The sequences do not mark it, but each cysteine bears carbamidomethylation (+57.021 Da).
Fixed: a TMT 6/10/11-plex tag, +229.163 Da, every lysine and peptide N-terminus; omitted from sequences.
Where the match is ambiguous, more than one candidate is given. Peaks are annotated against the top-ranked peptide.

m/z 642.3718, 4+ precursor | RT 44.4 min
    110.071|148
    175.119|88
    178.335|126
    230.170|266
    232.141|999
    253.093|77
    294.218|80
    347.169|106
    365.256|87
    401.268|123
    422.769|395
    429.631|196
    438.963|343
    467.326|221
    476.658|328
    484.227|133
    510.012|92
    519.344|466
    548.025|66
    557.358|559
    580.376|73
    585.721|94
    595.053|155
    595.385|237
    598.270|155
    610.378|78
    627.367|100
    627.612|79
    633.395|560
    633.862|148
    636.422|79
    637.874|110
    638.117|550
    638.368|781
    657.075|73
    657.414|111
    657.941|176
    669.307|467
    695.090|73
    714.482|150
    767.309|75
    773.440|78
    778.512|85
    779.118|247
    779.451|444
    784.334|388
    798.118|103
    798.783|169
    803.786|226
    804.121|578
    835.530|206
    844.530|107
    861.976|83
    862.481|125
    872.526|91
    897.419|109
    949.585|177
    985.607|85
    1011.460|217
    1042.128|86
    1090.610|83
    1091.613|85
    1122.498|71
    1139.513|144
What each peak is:
Imm-H: 110.071
y1: 175.119
tag ion: 230.170
y2: 232.141
int. HD: 253.093
b1++: 294.218
y3: 347.169
b3++: 365.256
b5+++: 401.268
b4++: 422.769
b6+++: 438.963
b7+++: 476.658
y4: 484.227
b8+++: 519.344
b9+++: 557.358
b10+++: 595.053
b10+++ iso1: 595.385
y5: 598.270
b11+++: 633.395
p-H2O++++: 637.874
p-NH3++++: 638.117
p-NH3++++ iso1: 638.368
b12+++: 657.075
int. ADKL: 657.414
b6++: 657.941
y6: 669.307
b13+++: 695.090
b7++: 714.482
y7-NH3: 767.309
b8++: 778.512
b15+++: 779.118
b15+++ iso1: 779.451
y7: 784.334
b16+++: 798.118
b9++: 835.530
b4: 844.530
y13++: 861.976
y13++ iso1: 862.481
y8: 897.419
b11++: 949.585
y9: 1011.460
b13++: 1042.128
y10-NH3: 1122.498
y10: 1139.513
Proposed peptide: KAADKLIQNLDANHDGR, 0.99
Modifications: only the fixed ones; Error: -0.6 ppm; Cleavages seen: 15 of 16; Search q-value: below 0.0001; Taxon: Homo sapiens; Observed mass: 2565.458 Da

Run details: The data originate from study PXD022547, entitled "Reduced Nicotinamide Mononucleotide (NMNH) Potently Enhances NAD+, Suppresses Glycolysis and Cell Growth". Species of origin: Homo sapiens. Sample conditions: material: cultured cells. Cleaved with trypsin. MS2 spectra: HCD, acquired on Orbitrap Fusion Lumos.